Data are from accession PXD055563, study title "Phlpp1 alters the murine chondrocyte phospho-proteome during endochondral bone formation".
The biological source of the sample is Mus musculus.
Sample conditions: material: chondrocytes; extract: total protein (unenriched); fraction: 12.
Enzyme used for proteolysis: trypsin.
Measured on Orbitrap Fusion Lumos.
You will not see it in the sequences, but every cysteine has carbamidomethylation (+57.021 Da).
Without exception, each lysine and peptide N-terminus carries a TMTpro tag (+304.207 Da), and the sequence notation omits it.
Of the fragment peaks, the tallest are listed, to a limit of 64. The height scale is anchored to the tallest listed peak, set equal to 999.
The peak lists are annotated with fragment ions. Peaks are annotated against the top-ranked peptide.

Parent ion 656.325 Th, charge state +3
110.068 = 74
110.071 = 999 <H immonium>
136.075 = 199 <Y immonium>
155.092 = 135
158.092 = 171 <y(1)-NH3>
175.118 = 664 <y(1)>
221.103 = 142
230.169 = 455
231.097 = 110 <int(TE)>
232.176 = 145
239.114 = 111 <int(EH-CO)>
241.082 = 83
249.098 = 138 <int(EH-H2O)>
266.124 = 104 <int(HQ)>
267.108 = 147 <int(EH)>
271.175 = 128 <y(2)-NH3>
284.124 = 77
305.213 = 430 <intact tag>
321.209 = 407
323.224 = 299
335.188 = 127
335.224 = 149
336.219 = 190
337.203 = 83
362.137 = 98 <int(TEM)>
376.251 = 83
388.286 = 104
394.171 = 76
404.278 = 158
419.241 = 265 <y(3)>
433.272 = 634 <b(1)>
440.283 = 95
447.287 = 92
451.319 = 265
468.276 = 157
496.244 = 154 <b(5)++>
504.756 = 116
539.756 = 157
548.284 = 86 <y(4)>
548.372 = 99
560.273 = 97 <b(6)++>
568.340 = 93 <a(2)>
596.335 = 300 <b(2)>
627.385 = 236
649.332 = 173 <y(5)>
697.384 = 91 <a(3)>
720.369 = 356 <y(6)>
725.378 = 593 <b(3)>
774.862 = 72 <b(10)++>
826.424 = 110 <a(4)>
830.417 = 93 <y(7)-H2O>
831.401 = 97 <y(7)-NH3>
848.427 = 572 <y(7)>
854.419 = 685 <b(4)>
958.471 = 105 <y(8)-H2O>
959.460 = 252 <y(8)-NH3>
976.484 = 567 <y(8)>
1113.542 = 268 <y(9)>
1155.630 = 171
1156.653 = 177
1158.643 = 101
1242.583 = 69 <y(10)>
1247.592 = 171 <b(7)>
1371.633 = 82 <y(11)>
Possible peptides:
1) QYEEHQQATEMLR, 0.99
Mods: only the fixed ones | Molecular formula: C77[13C]7H132N22[15N]2O28S | Share of listed intensity explained: 68% | Protein match: A-kinase anchor protein 9 (Akap9, Q70FJ1) | Species: Mus musculus | Measured neutral mass: 1965.953 Da | Order not shown by the fragments: M11-L12